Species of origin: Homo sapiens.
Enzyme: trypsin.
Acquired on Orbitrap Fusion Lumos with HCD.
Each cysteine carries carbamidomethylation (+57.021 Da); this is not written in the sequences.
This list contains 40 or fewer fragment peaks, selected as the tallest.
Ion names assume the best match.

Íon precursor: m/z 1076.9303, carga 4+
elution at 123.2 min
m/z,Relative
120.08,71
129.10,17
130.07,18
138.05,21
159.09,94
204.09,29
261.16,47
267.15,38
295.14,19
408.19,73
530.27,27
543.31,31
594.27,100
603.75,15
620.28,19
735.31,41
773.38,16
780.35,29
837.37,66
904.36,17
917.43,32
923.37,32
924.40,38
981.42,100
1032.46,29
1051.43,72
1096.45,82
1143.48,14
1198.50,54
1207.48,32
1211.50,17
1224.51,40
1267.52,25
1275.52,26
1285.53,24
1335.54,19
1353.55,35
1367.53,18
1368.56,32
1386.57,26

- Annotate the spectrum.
  - 261.16: y2+
- 408.19: y3+
- 594.27: y4+
- 780.35: y5+
- 837.37: y6+
- 924.40: y7+
- 981.42: y8+
- 1096.45: y9+
- 1224.51: y10+
- 1353.55: y11+
- 295.14: b2+
- 620.28: b5+
- 735.31: b6+
- 923.37: b8+
- 1051.43: b9+
- 1198.50: b10+
- 1285.53: b11+
- 1386.57: b12+
- 1275.52: b21++
- 129.10: y1-H2O+
- 530.27: y4-CH4SO+
- 917.43: y8-CH4SO+
- 1032.46: y9-CH4SO+
- 1207.48: y10-NH3+
- 603.75: y10-H2O++
- 1335.54: y11-H2O+
- 1267.52: b11-H2O+
- 1368.56: b12-H2O+
- 267.15: a2+
- 120.08: Imm-F
- 159.09: Imm-W

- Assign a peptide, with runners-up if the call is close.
  FFTSHN[Deamidated]GMQFSTWDNDNDKFEGNCAEQDGSGWWM[Oxidation]NK
Certainty: 0.95
Could also be: -

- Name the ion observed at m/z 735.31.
  Assignment for m/z 735.31: b6+, i.e. the first 6 residues (FFTSHN), charge 1+.

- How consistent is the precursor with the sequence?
  Calculation gives m/z 1076.9325, hence an error of -2.0 ppm.

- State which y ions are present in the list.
  y2, y3, y4, y5, y6, y7, y8, y9, y10 and y11.

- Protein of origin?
  Fibrinogen gamma chain (FGG, P02679), residues 329 to 364.